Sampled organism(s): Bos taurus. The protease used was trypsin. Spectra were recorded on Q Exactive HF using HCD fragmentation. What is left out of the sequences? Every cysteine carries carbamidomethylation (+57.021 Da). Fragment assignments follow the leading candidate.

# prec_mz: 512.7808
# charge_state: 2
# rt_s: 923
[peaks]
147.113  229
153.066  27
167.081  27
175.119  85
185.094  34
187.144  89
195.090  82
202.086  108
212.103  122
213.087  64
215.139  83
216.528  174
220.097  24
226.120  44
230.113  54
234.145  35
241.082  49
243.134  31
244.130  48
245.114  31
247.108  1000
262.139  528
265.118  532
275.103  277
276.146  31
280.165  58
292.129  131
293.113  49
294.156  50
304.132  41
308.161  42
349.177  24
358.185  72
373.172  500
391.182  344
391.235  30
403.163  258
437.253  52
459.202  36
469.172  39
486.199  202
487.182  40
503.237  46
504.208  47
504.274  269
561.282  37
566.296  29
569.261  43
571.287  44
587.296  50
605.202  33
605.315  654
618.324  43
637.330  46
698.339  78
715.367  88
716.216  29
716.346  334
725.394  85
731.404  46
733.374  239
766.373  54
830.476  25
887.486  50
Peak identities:
175.119,y1
618.324,y6
731.404,y7
830.476,y8
887.486,y9
195.090,b2
294.156,b3
276.146,b3-H2O
504.274,precursor-NH3^2
Interpretation: HGVIVAADSR
Reliability: probable
Modifications: none; Molecular formula: C43H73N15O14; Theoretical neutral mass: 1023.5461 Da; Mass error: +0.9 ppm; Backbone bonds with an ion: 5 of 9; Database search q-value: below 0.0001; Order taken from the database: V5-S9